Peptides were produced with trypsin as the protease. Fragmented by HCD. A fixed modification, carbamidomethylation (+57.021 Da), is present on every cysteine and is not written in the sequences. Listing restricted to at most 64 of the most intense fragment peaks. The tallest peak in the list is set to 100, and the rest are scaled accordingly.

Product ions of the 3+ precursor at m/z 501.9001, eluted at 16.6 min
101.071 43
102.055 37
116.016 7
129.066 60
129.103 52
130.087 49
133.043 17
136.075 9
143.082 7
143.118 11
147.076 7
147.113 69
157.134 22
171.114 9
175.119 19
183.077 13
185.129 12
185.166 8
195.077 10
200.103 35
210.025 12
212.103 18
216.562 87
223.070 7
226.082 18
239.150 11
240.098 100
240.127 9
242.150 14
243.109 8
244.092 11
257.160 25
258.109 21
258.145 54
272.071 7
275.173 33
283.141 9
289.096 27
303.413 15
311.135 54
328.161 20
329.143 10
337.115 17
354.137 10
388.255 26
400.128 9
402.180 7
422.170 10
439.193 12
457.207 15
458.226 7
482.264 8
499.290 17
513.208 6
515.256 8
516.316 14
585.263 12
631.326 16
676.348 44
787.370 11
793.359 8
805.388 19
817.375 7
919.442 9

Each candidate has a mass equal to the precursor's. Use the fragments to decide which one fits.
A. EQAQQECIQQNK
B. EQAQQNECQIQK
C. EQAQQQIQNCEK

Option B.

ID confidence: confident
Fragment assignments:
b2-H2O	240.098
y1	147.113
b3-H2O	311.135
y2-NH3	258.145
y1-H2O	129.103
y1-NH3	130.087
y5	676.348
immonium Q	101.071
a1	102.055
int(QA)	200.103
y2	275.173
int(CQ)	289.096
y3	388.255
y2-H2O	257.160
b2	258.109
int(QAQ)	328.161
y6	805.388
int(NE-H2O)	226.082
immonium C(cam)	133.043
y4-NH3	499.290
b4	457.207
y4	516.316
int(QI)	242.150
b5	585.263
b4-H2O	439.193
int(NE)	244.092
y6-H2O	787.370
b3	329.143
y7	919.442
int(QN)	243.109
int(CQI)	402.180